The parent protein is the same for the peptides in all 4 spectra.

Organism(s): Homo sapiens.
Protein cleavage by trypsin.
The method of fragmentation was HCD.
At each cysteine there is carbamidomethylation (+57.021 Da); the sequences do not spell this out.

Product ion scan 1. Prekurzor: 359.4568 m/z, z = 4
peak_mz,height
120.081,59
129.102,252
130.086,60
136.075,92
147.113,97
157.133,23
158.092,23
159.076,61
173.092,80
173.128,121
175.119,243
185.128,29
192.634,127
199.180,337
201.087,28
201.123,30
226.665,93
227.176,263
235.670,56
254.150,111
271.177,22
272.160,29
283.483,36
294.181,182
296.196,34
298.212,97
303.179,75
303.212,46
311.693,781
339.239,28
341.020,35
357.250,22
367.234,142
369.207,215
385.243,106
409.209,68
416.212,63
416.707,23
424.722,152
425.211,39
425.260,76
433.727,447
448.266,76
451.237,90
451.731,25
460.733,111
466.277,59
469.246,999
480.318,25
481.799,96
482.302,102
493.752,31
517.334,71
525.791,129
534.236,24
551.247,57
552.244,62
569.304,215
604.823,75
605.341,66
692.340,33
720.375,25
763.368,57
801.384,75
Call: LLASIAEDYRKR
P(correct): 0.99
What each peak is:
469.246 → y7++
311.693 → y4++
433.727 → y6++
199.180 → a2
227.176 → b2
175.119 → y1
569.304 → y9++
369.207 → y5++
424.722 → y6-H2O++
367.234 → b4-H2O
525.791 → y8++
173.128 → internal SI-CO
460.733 → y7-NH3++
254.150 → internal LAS-H2O
385.243 → b4
298.212 → b3
136.075 → imm Y
173.092 → internal AE-CO
448.266 → internal YRK
303.179 → y4-NH3++
604.823 → y10++
159.076 → internal AS
303.212 → y2
425.211 → y6-NH3++
201.123 → internal SI
185.128 → internal LA
272.160 → internal LAS
201.087 → internal AE
720.375 → y5-NH3
480.318 → b5-H2O
158.092 → y1-NH3
157.133 → internal LA-CO
357.250 → a4

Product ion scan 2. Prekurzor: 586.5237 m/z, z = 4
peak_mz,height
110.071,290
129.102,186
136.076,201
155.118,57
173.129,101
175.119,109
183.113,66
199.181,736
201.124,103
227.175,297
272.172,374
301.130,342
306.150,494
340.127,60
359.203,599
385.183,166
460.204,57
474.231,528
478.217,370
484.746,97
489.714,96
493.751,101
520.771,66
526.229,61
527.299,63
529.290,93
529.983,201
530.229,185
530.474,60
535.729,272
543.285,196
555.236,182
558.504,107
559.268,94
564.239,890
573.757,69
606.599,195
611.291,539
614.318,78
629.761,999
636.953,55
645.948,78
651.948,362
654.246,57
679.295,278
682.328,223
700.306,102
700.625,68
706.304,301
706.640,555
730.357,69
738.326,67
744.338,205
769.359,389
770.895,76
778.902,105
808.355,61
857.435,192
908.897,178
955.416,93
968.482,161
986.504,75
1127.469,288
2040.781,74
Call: LLYHSDKEVMGDGESAHDSPR
P(correct): 0.99
What each peak is:
629.761 → y12++
564.239 → y11++
199.181 → a2
359.203 → y3
706.640 → y19+++ iso1
611.291 → y5
474.231 → y4
306.150 → y5++
769.359 → y7
272.172 → y2
478.217 → y9++
651.948 → y18+++
301.130 → internal YH
706.304 → y19+++
227.175 → b2
110.071 → imm H
1127.469 → y11
679.295 → y13++
535.729 → y10++
682.328 → y6
529.983 → y19++++
136.076 → imm Y
543.285 → b9++
530.229 → y19++++ iso1
555.236 → y11-H2O++
908.897 → y17++
385.183 → y7++
968.482 → b8-H2O
175.119 → y1
493.751 → b8++
484.746 → b8-H2O++
955.416 → y9
986.504 → b8
527.299 → b4
340.127 → internal HSD
460.204 → internal SDKE

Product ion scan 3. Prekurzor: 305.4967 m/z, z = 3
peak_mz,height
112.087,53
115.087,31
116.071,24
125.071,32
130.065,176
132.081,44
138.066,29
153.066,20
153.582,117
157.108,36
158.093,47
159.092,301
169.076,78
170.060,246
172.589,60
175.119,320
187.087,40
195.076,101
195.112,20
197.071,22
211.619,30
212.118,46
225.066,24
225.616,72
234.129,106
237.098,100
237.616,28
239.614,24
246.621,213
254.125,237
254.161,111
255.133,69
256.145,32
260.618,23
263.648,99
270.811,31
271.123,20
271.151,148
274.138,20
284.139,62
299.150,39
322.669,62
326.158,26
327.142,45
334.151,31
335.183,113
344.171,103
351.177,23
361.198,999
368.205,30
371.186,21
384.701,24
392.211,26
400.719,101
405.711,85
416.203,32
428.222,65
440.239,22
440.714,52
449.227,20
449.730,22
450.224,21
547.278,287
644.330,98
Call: NRPWWR
P(correct): 0.99
What each peak is:
361.198 → y2
175.119 → y1
159.092 → imm W
547.278 → y3
254.125 → b2-NH3
271.151 → b2
254.161 → internal RP
344.171 → y2-NH3
400.719 → y5++
644.330 → y4
322.669 → y4++
284.139 → internal PW
172.589 → y2-NH3++
112.087 → imm R-NH3
158.093 → y1-NH3
157.108 → y1-H2O
256.145 → internal PW-CO
368.205 → b3
392.211 → y5-NH3++
351.177 → b3-NH3
440.239 → internal RPW

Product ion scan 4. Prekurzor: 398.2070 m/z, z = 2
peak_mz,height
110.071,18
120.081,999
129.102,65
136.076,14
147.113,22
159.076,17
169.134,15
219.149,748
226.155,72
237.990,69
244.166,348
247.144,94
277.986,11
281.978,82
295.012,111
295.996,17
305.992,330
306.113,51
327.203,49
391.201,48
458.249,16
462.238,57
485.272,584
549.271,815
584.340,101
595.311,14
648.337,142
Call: FVSAM[Oxidation]PK
P(correct): 0.99
What each peak is:
120.081 → imm F
549.271 → y5
219.149 → a2
485.272 → y5-CH4SO
244.166 → y2
648.337 → y6
584.340 → y6-CH4SO
247.144 → b2
226.155 → y2-H2O
129.102 → y1-H2O
462.238 → y4
306.113 → internal SAM[Oxidation]
327.203 → y3-CH4SO
391.201 → y3
147.113 → y1
159.076 → internal SA

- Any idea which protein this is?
  GTPase-activating protein and VPS9 domain-containing protein 1 (GAPVD1, Q14C86).

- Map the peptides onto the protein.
  NRPWWR (974-979), FVSAMPK (982-988), LLYHSDKEVMGDGESAHDSPR (1068-1088), LLASIAEDYRKR (1199-1210).

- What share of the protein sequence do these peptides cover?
  Covered residues: 46/1478 (3%).